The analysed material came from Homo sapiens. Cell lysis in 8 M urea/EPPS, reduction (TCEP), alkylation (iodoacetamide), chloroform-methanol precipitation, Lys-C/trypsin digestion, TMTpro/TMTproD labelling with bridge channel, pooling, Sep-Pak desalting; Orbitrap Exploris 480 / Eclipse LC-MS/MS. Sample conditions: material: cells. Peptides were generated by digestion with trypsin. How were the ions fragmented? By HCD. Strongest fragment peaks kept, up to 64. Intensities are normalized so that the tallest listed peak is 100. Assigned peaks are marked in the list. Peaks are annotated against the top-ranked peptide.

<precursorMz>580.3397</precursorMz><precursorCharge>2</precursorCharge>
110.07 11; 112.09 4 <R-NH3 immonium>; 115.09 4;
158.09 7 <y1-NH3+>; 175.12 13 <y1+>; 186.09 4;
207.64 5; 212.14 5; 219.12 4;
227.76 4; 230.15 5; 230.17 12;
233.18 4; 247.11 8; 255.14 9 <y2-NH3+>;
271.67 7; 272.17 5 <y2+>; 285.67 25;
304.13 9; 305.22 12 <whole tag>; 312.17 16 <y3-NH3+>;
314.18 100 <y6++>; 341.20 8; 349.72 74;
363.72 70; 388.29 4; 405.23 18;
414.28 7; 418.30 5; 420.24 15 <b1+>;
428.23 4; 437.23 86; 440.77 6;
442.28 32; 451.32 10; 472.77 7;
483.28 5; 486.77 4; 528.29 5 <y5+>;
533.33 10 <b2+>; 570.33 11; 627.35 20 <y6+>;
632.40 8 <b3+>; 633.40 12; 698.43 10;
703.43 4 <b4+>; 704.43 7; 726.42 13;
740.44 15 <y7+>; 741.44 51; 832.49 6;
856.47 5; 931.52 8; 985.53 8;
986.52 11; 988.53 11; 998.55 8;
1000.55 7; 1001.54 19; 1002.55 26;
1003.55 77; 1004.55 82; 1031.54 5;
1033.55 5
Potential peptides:
  [+304.2071]-DLVAQGPR | 99%
Mods: a TMTpro tag on the N-terminus | Formula: C44[13C]7H87N13[15N]2O15 | Calculated mass: 1158.6682 Da | Precursor mass error: -2.9 ppm | Intensity explained: 23% | Cleavages seen: 6 of 7 | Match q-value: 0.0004 | Protein: Cytoplasmic dynein 2 heavy chain 1 (DYNC2H1, Q8NCM8) | Protein positions: 3343-3350 | Precursor neutral mass: 1158.665 Da